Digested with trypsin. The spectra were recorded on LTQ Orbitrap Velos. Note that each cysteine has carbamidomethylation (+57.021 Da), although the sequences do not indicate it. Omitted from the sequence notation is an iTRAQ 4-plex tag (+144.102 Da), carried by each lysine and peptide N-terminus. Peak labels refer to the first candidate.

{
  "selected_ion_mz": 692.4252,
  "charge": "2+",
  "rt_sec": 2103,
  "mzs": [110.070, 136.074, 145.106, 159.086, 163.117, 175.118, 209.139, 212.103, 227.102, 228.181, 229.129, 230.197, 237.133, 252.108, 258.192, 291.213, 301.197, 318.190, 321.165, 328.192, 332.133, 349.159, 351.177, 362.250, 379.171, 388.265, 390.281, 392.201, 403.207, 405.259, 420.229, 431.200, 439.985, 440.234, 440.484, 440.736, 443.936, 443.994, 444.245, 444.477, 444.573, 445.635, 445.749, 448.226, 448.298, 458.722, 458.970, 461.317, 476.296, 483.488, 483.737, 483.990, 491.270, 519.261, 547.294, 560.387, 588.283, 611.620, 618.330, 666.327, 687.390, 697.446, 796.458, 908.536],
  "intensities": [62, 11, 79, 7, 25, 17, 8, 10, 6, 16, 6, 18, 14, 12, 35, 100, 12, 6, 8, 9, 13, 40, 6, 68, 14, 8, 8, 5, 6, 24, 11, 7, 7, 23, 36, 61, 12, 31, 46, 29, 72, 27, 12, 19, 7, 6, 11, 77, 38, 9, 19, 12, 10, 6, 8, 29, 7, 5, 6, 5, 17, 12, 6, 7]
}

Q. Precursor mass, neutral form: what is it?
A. The calculation (m/z − 1.00728) × 2 returns 1382.836 Da.

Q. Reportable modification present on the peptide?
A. No, there is none to report.

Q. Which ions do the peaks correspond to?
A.
110.07,Imm-H
145.11,intact tag
230.20,a1
258.19,b1
291.21,y1
349.16,internal-PNH
351.18,internal-NHV
362.25,y2
405.26,b2
448.23,internal-PNHV
448.30,a3
461.32,y3
476.30,b3
547.29,internal-PNHVV
560.39,y4
618.33,internal-PNHVVA
687.39,b5
697.45,y5
908.54,y7

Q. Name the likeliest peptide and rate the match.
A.
1. IFAPNHVVAK, probability 99%

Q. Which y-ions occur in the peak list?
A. y1, y2, y3, y4, y5 and y7.